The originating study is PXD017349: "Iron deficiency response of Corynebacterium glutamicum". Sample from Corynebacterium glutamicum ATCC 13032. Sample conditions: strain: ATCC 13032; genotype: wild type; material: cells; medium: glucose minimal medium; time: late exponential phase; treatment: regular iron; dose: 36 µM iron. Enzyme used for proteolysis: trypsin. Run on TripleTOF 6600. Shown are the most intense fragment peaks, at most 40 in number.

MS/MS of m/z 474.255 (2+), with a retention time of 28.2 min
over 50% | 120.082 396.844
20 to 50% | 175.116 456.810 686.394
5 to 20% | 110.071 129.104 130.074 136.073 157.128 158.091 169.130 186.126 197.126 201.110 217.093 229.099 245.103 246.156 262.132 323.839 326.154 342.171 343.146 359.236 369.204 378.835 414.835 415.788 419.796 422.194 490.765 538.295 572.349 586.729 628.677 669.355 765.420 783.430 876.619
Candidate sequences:
* FNNNVLAR, 0.99
PTMs: none
Calculated mass: 946.4985 Da
Explained intensity: 28%
Cleavages seen: 5 of 7
From protein: Succinyl-diaminopimelate desuccinylase (dapE, Q59284)
Location: 56-63
Organism: Corynebacterium glutamicum
Residues the ladder does not order: F1-N2, N4-V5
Peaks accounted for: y1+ (175.12); y2+ (246.16); y3+ (359.24); y5+ (572.35); y6+ (686.39); y1-NH3+ (158.09); y6-NH3+ (669.36); F immonium (120.08)